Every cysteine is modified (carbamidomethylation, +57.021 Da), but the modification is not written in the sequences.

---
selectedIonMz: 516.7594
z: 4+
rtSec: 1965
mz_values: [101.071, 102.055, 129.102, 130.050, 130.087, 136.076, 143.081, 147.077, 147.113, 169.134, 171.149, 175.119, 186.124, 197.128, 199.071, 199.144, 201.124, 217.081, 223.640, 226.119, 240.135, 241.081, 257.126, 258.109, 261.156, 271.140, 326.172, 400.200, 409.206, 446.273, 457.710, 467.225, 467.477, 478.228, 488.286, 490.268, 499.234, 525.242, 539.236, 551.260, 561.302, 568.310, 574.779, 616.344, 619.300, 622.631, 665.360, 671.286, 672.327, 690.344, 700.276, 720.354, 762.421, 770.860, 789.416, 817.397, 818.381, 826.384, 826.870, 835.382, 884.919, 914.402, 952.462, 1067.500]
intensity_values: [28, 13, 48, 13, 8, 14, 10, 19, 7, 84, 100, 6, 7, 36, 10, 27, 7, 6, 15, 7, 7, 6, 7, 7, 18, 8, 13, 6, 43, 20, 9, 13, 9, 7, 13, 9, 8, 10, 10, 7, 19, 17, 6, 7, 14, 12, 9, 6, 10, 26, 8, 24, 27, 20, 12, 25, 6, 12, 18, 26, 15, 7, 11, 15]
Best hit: VVPVESEEKDYVEDGKNK - 0.99
Theoretical neutral mass: 2063.0059 Da; Share of listed intensity explained: 61%; Stretches of unproven order: S6-K9, D10-Y11, G15-K16
Peak identities: 171.149 (a2), 169.134 (int VP-CO), 129.102 (y1-H2O), 197.128 (int VP), 199.144 (b2), 690.344 (y6), 835.382 (y14²⁺), 446.273 (y4), 770.860 (y13²⁺), 561.302 (y5), 826.870 (y14-NH3²⁺), 261.156 (y2), 223.640 (y4²⁺), 884.919 (y15²⁺), 1067.500 (y9), 136.076 (Imm-Y), 467.225 (y16⁴⁺), 326.172 (int PVE), 102.055 (Imm-E), 826.384 (y14-H2O²⁺), 622.631 (y16³⁺), 789.416 (y7), 199.071 (int ES-H2O), 672.327 (y6-H2O), 467.477 (y16⁴⁺ M+1), 130.087 (y1-NH3), 147.113 (y1), 186.124 (int GK), 671.286 (int PVESEE), 217.081 (int ES)

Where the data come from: For digestion, trypsin was used. Mass spectrometer: Q Exactive. Fragmentation method: HCD.